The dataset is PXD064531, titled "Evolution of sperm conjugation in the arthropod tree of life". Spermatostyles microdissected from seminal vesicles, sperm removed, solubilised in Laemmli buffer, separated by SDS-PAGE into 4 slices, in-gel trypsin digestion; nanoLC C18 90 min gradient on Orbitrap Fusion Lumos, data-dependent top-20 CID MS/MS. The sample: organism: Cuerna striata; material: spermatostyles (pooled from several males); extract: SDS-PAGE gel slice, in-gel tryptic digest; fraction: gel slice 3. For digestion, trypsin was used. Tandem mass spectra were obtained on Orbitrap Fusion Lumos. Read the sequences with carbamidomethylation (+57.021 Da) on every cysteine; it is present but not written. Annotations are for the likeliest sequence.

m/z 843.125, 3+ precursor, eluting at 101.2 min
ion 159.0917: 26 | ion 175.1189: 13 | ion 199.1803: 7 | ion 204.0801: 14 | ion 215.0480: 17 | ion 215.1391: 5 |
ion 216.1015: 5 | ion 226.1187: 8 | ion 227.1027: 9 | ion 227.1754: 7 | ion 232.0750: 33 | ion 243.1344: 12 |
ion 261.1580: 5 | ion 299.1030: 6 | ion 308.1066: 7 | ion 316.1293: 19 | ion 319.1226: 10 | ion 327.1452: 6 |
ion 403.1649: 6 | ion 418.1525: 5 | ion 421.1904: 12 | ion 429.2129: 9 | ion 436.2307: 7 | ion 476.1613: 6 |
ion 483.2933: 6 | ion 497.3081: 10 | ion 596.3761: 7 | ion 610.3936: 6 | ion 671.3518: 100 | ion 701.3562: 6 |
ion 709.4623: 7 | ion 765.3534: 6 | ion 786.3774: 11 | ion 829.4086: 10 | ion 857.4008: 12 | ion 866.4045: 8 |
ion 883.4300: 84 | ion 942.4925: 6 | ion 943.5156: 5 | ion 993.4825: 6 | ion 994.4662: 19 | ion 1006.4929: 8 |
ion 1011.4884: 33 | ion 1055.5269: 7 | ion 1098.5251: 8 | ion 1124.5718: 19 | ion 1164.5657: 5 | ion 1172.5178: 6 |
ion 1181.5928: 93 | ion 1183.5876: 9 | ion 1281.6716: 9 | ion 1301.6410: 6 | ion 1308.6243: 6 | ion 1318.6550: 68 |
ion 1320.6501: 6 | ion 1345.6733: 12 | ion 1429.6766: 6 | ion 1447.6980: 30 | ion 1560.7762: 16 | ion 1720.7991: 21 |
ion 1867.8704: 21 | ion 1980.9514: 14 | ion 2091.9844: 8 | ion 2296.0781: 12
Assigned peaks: y(2) 261.1580, y(7) 765.3534, y(9) 1006.4929, y(12) 1345.6733, b(2) 227.1754, b(7) 610.3936, b(8) 709.4623, y(13)-NH3 1429.6766, a(2) 199.1803
Top candidate: ILIGAAAVPGAFTPEIIQTMASNNK, probability 65%
Neutral mass: 2526.353 Da